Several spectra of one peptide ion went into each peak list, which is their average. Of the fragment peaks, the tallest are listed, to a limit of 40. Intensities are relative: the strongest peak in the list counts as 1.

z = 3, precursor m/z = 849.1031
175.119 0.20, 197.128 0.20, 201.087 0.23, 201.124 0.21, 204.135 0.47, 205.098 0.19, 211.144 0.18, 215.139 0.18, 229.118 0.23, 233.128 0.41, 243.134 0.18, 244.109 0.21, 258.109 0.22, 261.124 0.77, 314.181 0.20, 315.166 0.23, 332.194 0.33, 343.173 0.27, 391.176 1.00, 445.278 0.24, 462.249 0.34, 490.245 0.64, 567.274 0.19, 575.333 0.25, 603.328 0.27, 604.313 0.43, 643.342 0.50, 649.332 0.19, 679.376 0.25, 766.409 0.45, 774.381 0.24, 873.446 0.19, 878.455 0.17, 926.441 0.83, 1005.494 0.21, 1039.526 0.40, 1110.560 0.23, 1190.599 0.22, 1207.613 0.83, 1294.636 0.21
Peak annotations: y2 = 204.14, b2 = 205.10, IP internal = 211.14, PY-CO internal = 233.13, GW internal = 244.11, PY internal = 261.12, y3-H2O = 314.18, y3-NH3 = 315.17, y3 = 332.19, GWV internal = 343.17, b3 = 391.18, y4 = 445.28, a4 = 462.25, b4 = 490.25, a5 = 575.33, b5 = 603.33, y11²⁺ = 604.31, PYLFGA internal = 649.33, y6 = 679.38, y7 = 766.41, y8 = 926.44, y9 = 1039.53, y10 = 1110.56, y11 = 1207.61, y12 = 1294.64
Peptide: FGWVIPYLFGASPAIC[+57.0215]SSFLQGK
Chance of being right: 0.99
Modifications: carbamidomethylation on C16 | Bonds covered: 14 of 22 | Species: Escherichia coli | Residues whose order the peaks leave open: F1-G2, P6-A11, S18-F19, G22-K23

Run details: This one is from Escherichia coli. Precursors were fragmented using HCD.